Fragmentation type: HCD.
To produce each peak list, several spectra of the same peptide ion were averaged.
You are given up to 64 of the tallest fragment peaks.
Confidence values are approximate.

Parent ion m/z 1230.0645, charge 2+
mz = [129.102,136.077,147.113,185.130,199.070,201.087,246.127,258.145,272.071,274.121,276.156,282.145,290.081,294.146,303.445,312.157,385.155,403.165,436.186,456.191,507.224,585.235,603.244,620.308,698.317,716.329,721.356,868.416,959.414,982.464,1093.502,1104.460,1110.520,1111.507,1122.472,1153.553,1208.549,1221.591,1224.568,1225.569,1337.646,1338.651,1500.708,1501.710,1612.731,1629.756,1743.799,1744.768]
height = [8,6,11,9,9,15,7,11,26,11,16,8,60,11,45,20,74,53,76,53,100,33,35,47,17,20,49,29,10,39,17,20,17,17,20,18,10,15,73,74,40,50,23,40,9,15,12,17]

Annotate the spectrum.
* 147.11 = y1 +K
* 276.16 = y2 +E
* 436.19 = y3 +C[+57.0215]
* 507.22 = y4 +A
* 620.31 = y5 +L
* 721.36 = y6 +T
* 868.42 = y7 +F
* 982.46 = y8 +N
* 1110.52 = y9 +Q
* 1224.57 = y10 +N
* 1337.65 = y11 +I
* 1500.71 = y12 +Y
* 1743.80 = y14 +DQ
* 290.08 = b2 +EC[+57.0215]
* 403.17 = b3 +L
* 603.24 = b5 +AE
* 716.33 = b6 +L
* 959.41 = b8 +DQ
* 1122.47 = b9 +Y
* 129.10 = y1-H2O
* 258.15 = y2-H2O
* 1093.50 = y9-NH3
* 272.07 = b2-H2O
* 385.16 = b3-H2O
* 456.19 = b4-H2O
* 585.24 = b5-H2O
* 698.32 = b6-H2O
* 1104.46 = b9-H2O
* 185.13 = LA internal
* 201.09 = AE internal
* 246.13 = C[+57.0215]L-CO internal
* 274.12 = C[+57.0215]L internal
* 136.08 = Y immonium
* 1111.51 = y9 M+1
* 1225.57 = y10 M+1
* 1338.65 = y11 M+1
* 1501.71 = y12 M+1

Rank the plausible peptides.
EC[+57.0215]LAELDQYINQNFTLAC[+57.0215]EK (99%)

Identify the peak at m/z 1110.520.
m/z 1110.520 corresponds to y9, i.e. the last 9 residues (QNFTLACEK), charge 1+.

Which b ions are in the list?
b2, b3, b5, b6, b8 and b9.

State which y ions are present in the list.
y1, y2, y3, y4, y5, y6, y7, y8, y9, y10, y11, y12 and y14.

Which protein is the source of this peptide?
Arabinose 5-phosphate isomerase KdsD (kdsD, P45395), residues 25 to 44.